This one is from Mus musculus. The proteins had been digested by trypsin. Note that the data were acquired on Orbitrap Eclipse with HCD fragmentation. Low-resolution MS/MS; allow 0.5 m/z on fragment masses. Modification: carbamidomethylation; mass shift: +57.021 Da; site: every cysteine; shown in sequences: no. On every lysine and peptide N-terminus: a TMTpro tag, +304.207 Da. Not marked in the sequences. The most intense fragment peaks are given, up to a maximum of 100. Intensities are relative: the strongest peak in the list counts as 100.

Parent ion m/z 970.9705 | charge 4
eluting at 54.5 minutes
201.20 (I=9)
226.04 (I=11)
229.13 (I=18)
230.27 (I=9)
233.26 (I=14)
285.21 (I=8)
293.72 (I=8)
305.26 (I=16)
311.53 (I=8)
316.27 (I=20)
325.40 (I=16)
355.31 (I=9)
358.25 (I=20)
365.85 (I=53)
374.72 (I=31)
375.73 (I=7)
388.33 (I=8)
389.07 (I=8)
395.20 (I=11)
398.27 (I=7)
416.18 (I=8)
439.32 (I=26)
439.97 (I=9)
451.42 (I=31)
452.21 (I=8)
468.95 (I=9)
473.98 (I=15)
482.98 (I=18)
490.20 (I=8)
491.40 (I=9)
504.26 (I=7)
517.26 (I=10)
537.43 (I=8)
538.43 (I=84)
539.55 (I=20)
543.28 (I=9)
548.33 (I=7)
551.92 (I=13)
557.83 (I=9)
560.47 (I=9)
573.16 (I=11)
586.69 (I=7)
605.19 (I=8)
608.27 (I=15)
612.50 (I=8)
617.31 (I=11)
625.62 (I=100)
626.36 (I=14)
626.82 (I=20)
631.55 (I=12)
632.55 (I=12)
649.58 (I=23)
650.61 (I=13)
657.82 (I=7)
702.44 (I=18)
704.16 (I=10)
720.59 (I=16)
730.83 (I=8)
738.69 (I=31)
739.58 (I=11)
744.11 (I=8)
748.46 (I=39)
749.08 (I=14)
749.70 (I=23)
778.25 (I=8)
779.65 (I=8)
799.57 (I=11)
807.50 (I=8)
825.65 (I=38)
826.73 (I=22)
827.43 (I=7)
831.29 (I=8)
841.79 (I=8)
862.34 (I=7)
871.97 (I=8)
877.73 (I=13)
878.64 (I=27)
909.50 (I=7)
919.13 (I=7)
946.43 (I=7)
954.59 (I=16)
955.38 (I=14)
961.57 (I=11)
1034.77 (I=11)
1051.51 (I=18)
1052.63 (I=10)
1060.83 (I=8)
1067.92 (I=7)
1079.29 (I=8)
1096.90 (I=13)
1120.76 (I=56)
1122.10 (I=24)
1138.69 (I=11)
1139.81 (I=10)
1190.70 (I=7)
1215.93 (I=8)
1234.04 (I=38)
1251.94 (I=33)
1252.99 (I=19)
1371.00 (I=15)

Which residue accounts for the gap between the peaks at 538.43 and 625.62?
Gap 87.19: serine (S), residue mass 87.03.

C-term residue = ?
The residue is lysine (K).

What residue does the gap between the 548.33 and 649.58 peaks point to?
Delta = 101.25; match: threonine (T) (residue mass 101.05).

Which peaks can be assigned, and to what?
y1 = 451.42, y2 = 538.43, y3 = 625.62, y4 = 738.69, y5 = 825.65, y6 = 954.59, y7 = 1067.92, b2 = 548.33, b3 = 649.58, b4 = 748.46, b5 = 877.73, b7 = 1051.51, b8 = 1138.69, b9 = 1251.94, b3-H2O = 631.55, b8-H2O = 1120.76, y4-H2O or a4 = 720.59, y2 iso1 = 539.55, b3 iso1 = 650.61, y4 iso1 = 739.58, y5 iso1 = 826.73, b7 iso1 = 1052.63, b8 iso1 = 1139.81, b9 iso1 = 1252.99

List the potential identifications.
DQTVESSSLPMESQEEEATENSTLESLSSK
Chance of being right: 0.99

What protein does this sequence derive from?
Metabotropic glycine receptor (Gpr158, Q8C419), residues 826 to 855.

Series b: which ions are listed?
b2, b3, b4, b5, b7, b8 and b9.

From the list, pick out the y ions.
y1, y2, y3, y4, y5, y6 and y7.

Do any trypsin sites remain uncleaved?
No missed sites.